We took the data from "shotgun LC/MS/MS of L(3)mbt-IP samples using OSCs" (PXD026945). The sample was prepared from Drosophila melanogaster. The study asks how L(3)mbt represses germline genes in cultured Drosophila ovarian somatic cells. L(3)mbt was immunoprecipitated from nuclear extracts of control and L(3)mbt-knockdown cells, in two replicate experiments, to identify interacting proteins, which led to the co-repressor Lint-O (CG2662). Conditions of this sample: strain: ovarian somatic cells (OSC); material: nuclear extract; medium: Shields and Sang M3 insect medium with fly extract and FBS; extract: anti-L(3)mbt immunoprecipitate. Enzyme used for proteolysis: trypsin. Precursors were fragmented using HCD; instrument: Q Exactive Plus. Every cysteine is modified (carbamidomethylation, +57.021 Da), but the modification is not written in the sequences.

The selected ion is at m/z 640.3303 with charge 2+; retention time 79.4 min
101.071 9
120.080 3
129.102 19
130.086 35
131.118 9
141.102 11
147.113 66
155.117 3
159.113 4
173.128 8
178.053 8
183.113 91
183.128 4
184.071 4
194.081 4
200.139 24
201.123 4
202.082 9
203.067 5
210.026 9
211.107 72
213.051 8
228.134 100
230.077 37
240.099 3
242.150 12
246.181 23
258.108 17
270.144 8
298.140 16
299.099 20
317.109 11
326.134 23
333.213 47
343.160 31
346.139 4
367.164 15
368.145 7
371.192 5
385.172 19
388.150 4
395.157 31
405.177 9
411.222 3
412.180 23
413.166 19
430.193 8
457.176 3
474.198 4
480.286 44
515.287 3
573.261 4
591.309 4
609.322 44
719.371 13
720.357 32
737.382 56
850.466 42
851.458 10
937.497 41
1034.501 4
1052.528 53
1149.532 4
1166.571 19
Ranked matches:
* LNDSLQEFSVK, almost certain, 99%
Elemental formula: C56H90N14O20; Precursor error: +0.4 ppm; Explained intensity: 84%; Backbone bonds with an ion: 10 of 10; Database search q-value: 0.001; Protein match: GM06687p (Lint-1, Q95S76); Position in protein: 88-98; Order taken from the database: none
Fragment assignments:
b2: 228.13
internal-SL-H2O: 183.11
b2-NH3: 211.11
y1: 147.11
y6: 737.38
y9: 1052.53
y3: 333.21
y4: 480.29
y5: 609.32
y7: 850.47
y8: 937.50
internal-ND: 230.08
y1-NH3: 130.09
y6-NH3: 720.36
b3: 343.16
a2: 200.14
b3-NH3: 326.13
y2: 246.18
b4-H2O: 412.18
internal-NDS-H2O: 299.10
b4-NH3: 413.17
y1-H2O: 129.10
y10: 1166.57
internal-QE: 258.11
y6-H2O: 719.37
internal-LQ: 242.15
internal-NDS: 317.11
internal-QEF: 405.18
internal-ND-CO: 202.08
imm Q: 101.07
b4: 430.19
internal-SL-CO: 173.13
internal-LQE: 371.19
internal-DS: 203.07
y10-NH3: 1149.53
y5-H2O: 591.31
internal-SL: 201.12
imm F: 120.08
internal-QE-H2O: 240.10